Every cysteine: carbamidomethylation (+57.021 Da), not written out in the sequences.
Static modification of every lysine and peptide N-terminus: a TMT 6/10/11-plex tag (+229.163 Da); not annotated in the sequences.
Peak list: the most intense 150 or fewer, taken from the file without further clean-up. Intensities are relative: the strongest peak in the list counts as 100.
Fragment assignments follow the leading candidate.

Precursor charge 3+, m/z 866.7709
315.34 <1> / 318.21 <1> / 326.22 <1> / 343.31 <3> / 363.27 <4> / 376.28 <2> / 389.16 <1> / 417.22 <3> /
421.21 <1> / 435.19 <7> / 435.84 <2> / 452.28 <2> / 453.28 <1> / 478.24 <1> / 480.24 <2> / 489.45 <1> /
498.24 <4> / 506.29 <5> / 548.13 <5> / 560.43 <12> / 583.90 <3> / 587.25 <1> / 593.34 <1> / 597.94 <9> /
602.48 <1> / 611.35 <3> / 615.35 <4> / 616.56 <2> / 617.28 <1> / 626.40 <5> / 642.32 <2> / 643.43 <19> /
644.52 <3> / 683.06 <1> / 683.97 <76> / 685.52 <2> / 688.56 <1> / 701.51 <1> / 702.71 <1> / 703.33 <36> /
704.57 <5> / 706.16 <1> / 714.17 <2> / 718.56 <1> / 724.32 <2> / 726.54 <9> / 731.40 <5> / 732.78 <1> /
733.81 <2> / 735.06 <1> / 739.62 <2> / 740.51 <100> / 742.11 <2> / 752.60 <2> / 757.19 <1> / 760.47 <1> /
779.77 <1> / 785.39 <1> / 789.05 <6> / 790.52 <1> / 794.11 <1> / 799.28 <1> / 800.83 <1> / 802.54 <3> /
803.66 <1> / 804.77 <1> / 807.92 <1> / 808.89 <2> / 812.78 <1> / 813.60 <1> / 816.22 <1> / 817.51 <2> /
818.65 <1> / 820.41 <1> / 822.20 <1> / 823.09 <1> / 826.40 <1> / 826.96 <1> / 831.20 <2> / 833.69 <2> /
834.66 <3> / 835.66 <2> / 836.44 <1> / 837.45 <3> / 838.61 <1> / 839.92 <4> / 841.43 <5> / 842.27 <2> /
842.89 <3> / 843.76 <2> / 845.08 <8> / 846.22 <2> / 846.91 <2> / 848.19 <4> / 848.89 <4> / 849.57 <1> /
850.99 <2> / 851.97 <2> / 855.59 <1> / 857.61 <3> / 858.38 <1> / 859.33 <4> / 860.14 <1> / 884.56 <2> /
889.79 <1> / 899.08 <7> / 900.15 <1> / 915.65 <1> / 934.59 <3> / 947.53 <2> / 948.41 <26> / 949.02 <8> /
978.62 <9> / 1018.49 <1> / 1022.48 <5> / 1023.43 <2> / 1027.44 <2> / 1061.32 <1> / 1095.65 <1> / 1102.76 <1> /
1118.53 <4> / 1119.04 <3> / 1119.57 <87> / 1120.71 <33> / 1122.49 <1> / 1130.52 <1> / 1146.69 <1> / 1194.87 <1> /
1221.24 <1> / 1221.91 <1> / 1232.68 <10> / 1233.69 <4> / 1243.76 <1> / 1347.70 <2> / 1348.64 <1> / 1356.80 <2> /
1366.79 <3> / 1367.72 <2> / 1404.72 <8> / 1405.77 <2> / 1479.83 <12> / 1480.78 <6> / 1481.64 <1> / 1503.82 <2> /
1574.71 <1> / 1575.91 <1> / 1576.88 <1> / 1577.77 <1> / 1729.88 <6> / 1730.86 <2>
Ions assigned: y3 at 363.27 | y6 at 703.33 | y7 at 802.54 | y8 at 859.33 | y9 at 1022.48 | y10 at 1119.57 | y10^2+ at 560.43 | y11 at 1232.68 | y13 at 1404.72 | y16 at 1729.88 | y18^2+ at 978.62 | b1 at 343.31 | b2 at 506.29 | b3 at 643.43 | b8^2+ at 597.94 | b10 at 1366.79 | b10^2+ at 683.97 | b11 at 1479.83 | b12^2+ at 789.05 | b14^2+ at 899.08 | b18^2+ at 1118.53 | b11-H2O^2+ at 731.40 | a3 at 615.35 | b4 or b11^2+ at 740.51 | b15^2+ or b6-H2O at 948.41 | b3 iso1 at 644.52 | y7 iso1 at 803.66 | y8 iso1 at 860.14 | y9 iso1 at 1023.43 | y10 iso1 at 1120.71 | b10 iso1 at 1367.72 | y13 iso1 at 1405.77 | b11 iso1 at 1480.78 | y16 iso1 at 1730.86
First choice: IYHPEPEVGDIPYGVPQDSTR
Probability correct: 99%
PTMs: only the fixed ones
Calculated monoisotopic mass: 2597.2965 Da
Error: -2.2 ppm
Bonds covered: 12 of 20
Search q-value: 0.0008
Order not fixed by the main ion series: P4-E5, P6-V8, G9-D10, P16-D18, S19-R21

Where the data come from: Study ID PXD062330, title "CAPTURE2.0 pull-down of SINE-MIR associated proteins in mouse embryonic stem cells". The sample was taken from Mus musculus. Experimental condition: strain: embryonic stem cells; material: cells; extract: CAPTURE2.0 biotin pull-down (biotinylated dCas9 with MIR-targeting sgRNAs). The digest was prepared with trypsin. Fragmentation: CID; instrument: Orbitrap Eclipse. Fragment masses are of low resolution, good to about 0.5 m/z.